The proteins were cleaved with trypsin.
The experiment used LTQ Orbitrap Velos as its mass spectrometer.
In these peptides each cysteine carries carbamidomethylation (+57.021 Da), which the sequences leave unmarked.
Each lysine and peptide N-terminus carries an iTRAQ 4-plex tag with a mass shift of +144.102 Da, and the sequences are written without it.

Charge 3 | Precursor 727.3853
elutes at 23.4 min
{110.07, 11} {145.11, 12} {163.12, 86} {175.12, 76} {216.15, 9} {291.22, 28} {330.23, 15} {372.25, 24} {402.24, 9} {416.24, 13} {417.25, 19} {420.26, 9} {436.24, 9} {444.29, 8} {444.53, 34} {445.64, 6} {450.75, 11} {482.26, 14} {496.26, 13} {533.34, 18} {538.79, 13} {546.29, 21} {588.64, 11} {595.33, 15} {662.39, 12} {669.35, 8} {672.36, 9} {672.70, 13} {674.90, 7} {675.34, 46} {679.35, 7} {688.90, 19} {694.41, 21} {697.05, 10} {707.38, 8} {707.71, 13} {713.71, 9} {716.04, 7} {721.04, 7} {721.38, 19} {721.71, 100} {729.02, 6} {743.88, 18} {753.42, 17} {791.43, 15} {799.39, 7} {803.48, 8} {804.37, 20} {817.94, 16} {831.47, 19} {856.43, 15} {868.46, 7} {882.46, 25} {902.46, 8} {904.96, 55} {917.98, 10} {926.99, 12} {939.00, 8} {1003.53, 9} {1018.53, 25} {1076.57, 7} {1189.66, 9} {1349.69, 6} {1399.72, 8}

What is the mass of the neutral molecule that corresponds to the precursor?
By the relation M = (m/z − 1.00728) × 3, M is 2179.134 Da.

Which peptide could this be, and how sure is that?
ARPPQHCLKEEELER
Estimated probability: 0.99

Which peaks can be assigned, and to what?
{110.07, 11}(imm H) {145.11, 12}(whole tag) {163.12, 86}(unknown) {175.12, 76}(y1) {216.15, 9}(b1) {291.22, 28}(unknown) {330.23, 15}(unknown) {372.25, 24}(b2) {402.24, 9}(internal KE) {416.24, 13}(b6(2+)) {417.25, 19}(y3) {420.26, 9}(unknown) {436.24, 9}(unknown) {444.29, 8}(unknown) {444.53, 34}(unknown) {445.64, 6}(unknown) {450.75, 11}(unknown) {482.26, 14}(unknown) {496.26, 13}(b7(2+)) {533.34, 18}(unknown) {538.79, 13}(y7(2+)) {546.29, 21}(y4) {588.64, 11}(unknown) {595.33, 15}(y8(2+)) {662.39, 12}(unknown) {669.35, 8}(unknown) {672.36, 9}(unknown) {672.70, 13}(unknown) {674.90, 7}(unknown) {675.34, 46}(unknown) {679.35, 7}(unknown) {688.90, 19}(b9(2+)) {694.41, 21}(b5) {697.05, 10}(unknown) {707.38, 8}(unknown) {707.71, 13}(unknown) {713.71, 9}(unknown) {716.04, 7}(unknown) {721.04, 7}(unknown) {721.38, 19}(parent-H2O(3+)) {721.71, 100}(parent-NH3(3+)) {729.02, 6}(unknown) {743.88, 18}(y10(2+)) {753.42, 17}(b10(2+)) {791.43, 15}(unknown) {799.39, 7}(y11-NH3(2+)) {803.48, 8}(a6) {804.37, 20}(y6) {817.94, 16}(b11(2+)) {831.47, 19}(b6) {856.43, 15}(y12(2+)) {868.46, 7}(unknown) {882.46, 25}(b12(2+)) {902.46, 8}(unknown) {904.96, 55}(y13(2+)) {917.98, 10}(unknown) {926.99, 12}(unknown) {939.00, 8}(b13(2+)) {1003.53, 9}(b14(2+)) {1018.53, 25}(unknown) {1076.57, 7}(y7) {1189.66, 9}(y8) {1349.69, 6}(y9) {1399.72, 8}(unknown)

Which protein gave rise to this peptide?
Phospholipid phosphatase 2 (PLPP2, O43688), residues 249 to 263.

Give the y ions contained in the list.
y1, y3, y4, y6, y7, y8, y9, y10, y12 and y13.

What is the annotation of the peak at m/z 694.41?
The m/z 694.41 peak is b5, meaning the first 5 residues (ARPPQ), charge 1+.